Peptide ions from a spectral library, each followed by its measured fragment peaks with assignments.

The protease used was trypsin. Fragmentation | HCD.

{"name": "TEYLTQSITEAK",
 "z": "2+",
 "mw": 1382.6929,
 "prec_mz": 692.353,
 "mz_array": [92.183, 93.439, 101.071, 102.055, 110.071, 111.073, 112.549, 124.509, 129.102, 136.075, 141.065, 147.112, 160.182, 166.080, 166.244, 175.118, 178.244, 178.264, 186.088, 187.071, 196.316, 200.813, 203.102, 218.150, 226.156, 226.504, 228.133, 231.097, 235.107, 244.165, 249.159, 263.103, 284.166, 329.181, 348.876, 365.224, 365.911, 367.738, 392.149, 394.161, 407.184, 448.241, 610.372, 611.362, 648.350, 663.299, 683.819, 724.409, 794.333, 853.454, 877.461, 879.352, 941.400, 990.548, 992.437, 1069.459, 1080.585, 1153.609],
 "intensity_array": [6, 7, 7, 10, 15, 9, 8, 10, 21, 54, 13, 23, 10, 11, 10, 19, 23, 32, 11, 14, 11, 10, 57, 21, 13, 14, 17, 100, 51, 54, 27, 32, 12, 15, 13, 14, 11, 14, 16, 47, 13, 20, 27, 15, 17, 18, 14, 21, 19, 25, 65, 27, 48, 33, 33, 23, 28, 38],
 "ion": ["", "", "Q immonium", "E immonium", "", "", "", "", "y1-H2O", "Y immonium", "", "y1", "", "", "", "", "", "", "", "", "", "", "a2", "y2", "", "", "", "b2", "", "", "", "", "", "y3-H2O", "", "", "", "", "", "b3", "", "y4", "", "", "y6", "", "", "", "", "", "y8", "", "", "y9", "", "", "", "y10"]}
Est. probability: 0.99

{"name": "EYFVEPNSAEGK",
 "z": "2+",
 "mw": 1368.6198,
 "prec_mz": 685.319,
 "mz_array": [110.071, 120.080, 129.102, 136.075, 147.113, 150.292, 158.092, 159.077, 169.060, 175.119, 178.248, 178.263, 183.077, 186.087, 186.103, 187.068, 191.149, 209.505, 215.140, 219.149, 221.128, 229.119, 239.094, 244.166, 246.155, 247.107, 247.141, 249.122, 251.099, 260.194, 265.118, 269.125, 275.016, 275.103, 277.119, 283.144, 284.173, 287.135, 293.113, 311.138, 315.163, 317.218, 324.131, 330.059, 333.176, 345.153, 356.070, 359.030, 360.026, 376.183, 394.177, 405.879, 416.189, 422.170, 430.089, 440.182, 463.193, 491.246, 493.240, 494.243, 499.216, 505.227, 517.272, 522.254, 540.234, 545.230, 566.242, 581.271, 584.275, 605.290, 610.264, 638.473, 643.800, 652.294, 652.792, 653.290, 653.862, 694.359, 702.341, 744.394, 745.385, 808.400, 813.375, 818.429, 819.426, 820.416, 831.383, 873.440, 894.924, 930.450, 932.467, 937.440, 948.538, 1020.519, 1077.523, 1081.038, 1084.510, 1121.577, 1122.581],
 "intensity_array": [5, 30, 11, 19, 12, 3, 3, 3, 5, 9, 6, 5, 4, 16, 3, 3, 3, 3, 4, 16, 7, 6, 4, 5, 6, 13, 7, 7, 3, 4, 52, 10, 6, 9, 5, 4, 5, 14, 40, 4, 4, 4, 4, 5, 4, 4, 5, 7, 6, 4, 9, 4, 4, 27, 6, 17, 6, 5, 7, 9, 6, 5, 12, 4, 4, 4, 4, 41, 5, 4, 4, 4, 6, 5, 9, 29, 11, 10, 100, 13, 6, 22, 29, 5, 8, 10, 49, 13, 7, 30, 6, 33, 4, 8, 23, 4, 10, 4, 5],
 "ion": ["", "F immonium", "y1-H2O", "Y immonium", "y1", "", "", "int SA", "", "", "", "", "", "", "", "", "", "", "", "", "", "int VE", "", "", "", "", "", "", "", "", "a2", "", "", "b2-H2O", "", "int YF-CO", "", "", "b2", "int YF", "y3-H2O", "", "", "", "y3", "", "", "", "", "", "", "", "", "b3-H2O", "", "b3", "", "y5", "", "", "int PNSAE", "", "", "", "", "", "", "", "", "y6", "", "", "", "", "", "", "", "", "y7", "", "", "", "y8-H2O", "", "", "", "y8", "", "", "y9", "", "", "", "", "y10", "", "", "", ""]}
Est. probability: 0.99

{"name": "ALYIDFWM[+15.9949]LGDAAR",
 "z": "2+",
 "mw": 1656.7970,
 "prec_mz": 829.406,
 "mz_array": [120.080, 136.074, 145.096, 147.111, 157.132, 175.118, 178.235, 178.270, 180.939, 185.128, 217.134, 229.115, 245.127, 249.158, 258.180, 259.188, 268.401, 277.155, 303.168, 317.193, 348.191, 349.189, 392.184, 432.219, 436.273, 489.246, 490.243, 602.323, 628.376, 659.308, 685.354, 749.363, 859.416, 871.433, 935.439, 1018.513, 1082.508, 1133.537, 1180.555, 1197.530, 1199.521, 1246.606, 1310.599, 1311.626, 1473.771, 1474.631],
 "intensity_array": [7, 100, 8, 7, 25, 18, 14, 16, 7, 33, 8, 8, 9, 46, 24, 7, 7, 17, 26, 35, 72, 11, 28, 9, 9, 34, 9, 41, 13, 15, 23, 40, 12, 49, 60, 38, 38, 72, 13, 77, 21, 26, 28, 31, 16, 12],
 "ion": ["F immonium", "Y immonium", "", "", "a2", "y1", "", "", "", "b2", "", "", "", "int LY-CO", "", "", "", "int LY", "", "y3", "b3", "", "", "y4", "", "y5", "", "y6", "", "", "", "y7", "", "", "y8", "y9-CH4SO", "y9", "y10-CH4SO", "", "y10", "", "", "y11", "", "", ""]}
Est. probability: 0.99